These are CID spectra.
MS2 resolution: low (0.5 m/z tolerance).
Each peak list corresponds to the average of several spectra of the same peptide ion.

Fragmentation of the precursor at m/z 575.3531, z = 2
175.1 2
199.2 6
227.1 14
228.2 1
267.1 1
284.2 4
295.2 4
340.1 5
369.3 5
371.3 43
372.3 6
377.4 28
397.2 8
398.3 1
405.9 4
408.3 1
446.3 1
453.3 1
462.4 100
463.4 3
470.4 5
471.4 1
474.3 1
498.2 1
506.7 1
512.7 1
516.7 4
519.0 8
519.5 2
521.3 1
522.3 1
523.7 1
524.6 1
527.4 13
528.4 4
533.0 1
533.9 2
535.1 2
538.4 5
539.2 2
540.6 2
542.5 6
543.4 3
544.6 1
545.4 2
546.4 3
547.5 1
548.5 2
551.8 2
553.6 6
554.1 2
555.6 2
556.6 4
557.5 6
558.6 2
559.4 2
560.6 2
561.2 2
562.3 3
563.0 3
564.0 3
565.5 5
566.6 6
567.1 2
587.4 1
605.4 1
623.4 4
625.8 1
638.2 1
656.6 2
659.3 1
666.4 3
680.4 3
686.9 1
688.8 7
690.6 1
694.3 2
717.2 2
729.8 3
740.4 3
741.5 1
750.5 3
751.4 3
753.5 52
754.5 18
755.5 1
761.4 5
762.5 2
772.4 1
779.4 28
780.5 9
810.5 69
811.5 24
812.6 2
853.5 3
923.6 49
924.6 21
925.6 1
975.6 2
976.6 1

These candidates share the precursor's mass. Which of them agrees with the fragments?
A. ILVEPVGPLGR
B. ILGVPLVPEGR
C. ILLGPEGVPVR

C (ILLGPEGVPVR). The matched b and y ions number 6 for A, 8 for B and 19 for C.

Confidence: 0.99
Explained peaks:
199.2: a2
227.1: b2
369.3: a4
371.3: y3
372.3: y3 13C
377.4: y7 2+
397.2: b4
398.3: b4 13C
405.9: y8 2+
462.4: y9 2+
470.4: y4
471.4: y4 13C
519.0: y10 2+
527.4: y5
528.4: y5 13C
623.4: b6
680.4: b7
753.5: y7
754.5: y7 13C
779.4: b8
780.5: b8 13C
810.5: y8
811.5: y8 13C
923.6: y9
924.6: y9 13C
975.6: b10
976.6: b10 13C